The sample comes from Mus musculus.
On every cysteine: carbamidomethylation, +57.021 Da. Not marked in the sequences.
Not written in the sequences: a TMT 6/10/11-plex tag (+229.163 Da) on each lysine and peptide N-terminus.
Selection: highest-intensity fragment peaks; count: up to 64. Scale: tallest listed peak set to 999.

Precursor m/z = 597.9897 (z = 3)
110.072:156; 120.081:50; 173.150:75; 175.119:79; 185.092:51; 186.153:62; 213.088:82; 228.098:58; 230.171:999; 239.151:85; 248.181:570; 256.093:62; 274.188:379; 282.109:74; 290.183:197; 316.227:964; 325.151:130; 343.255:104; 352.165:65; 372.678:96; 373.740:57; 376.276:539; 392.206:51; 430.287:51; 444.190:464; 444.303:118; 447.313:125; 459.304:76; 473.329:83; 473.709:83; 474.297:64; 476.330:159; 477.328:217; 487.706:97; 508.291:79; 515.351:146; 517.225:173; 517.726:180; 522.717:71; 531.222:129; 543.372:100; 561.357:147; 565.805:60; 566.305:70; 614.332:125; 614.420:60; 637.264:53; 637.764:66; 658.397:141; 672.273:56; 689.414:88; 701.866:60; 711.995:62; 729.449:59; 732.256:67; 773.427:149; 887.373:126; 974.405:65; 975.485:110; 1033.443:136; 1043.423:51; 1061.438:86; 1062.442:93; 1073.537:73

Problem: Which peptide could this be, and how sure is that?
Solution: {"ITVN[Deamidated]DSDQGANAK": 0.99}

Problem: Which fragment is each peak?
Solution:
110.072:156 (unknown); 120.081:50 (unknown); 173.150:75 (unknown); 175.119:79 (unknown); 185.092:51 (unknown); 186.153:62 (unknown); 213.088:82 (unknown); 228.098:58 (unknown); 230.171:999 (tag ion); 239.151:85 (unknown); 248.181:570 (unknown); 256.093:62 (unknown); 274.188:379 (unknown); 282.109:74 (unknown); 290.183:197 (unknown); 316.227:964 (unknown); 325.151:130 (unknown); 343.255:104 (b1); 352.165:65 (unknown); 372.678:96 (unknown); 373.740:57 (unknown); 376.276:539 (y1); 392.206:51 (unknown); 430.287:51 (y2-NH3); 444.190:464 (unknown); 444.303:118 (b2); 447.313:125 (y2); 459.304:76 (unknown); 473.329:83 (unknown); 473.709:83 (unknown); 474.297:64 (unknown); 476.330:159 (unknown); 477.328:217 (unknown); 487.706:97 (unknown); 508.291:79 (unknown); 515.351:146 (unknown); 517.225:173 (unknown); 517.726:180 (unknown); 522.717:71 (unknown); 531.222:129 (unknown); 543.372:100 (b3); 561.357:147 (y3); 565.805:60 (unknown); 566.305:70 (unknown); 614.332:125 (unknown); 614.420:60 (unknown); 637.264:53 (unknown); 637.764:66 (unknown); 658.397:141 (b4); 672.273:56 (unknown); 689.414:88 (y5); 701.866:60 (unknown); 711.995:62 (unknown); 729.449:59 (unknown); 732.256:67 (unknown); 773.427:149 (b5); 887.373:126 (unknown); 974.405:65 (unknown); 975.485:110 (b7); 1033.443:136 (unknown); 1043.423:51 (unknown); 1061.438:86 (unknown); 1062.442:93 (unknown); 1073.537:73 (unknown)

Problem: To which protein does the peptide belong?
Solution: Cadherin-related family member 1 (Cdhr1, Q8VHP6), residues 383 to 395.

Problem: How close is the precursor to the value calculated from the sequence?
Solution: m/z calculated: 597.9878. Resulting error: +3.2 ppm.

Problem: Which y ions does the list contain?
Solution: y1, y2, y3 and y5.

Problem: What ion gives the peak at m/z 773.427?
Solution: Peak at m/z 773.427, assigned b5: the first 5 residues (ITVND), charge 1+.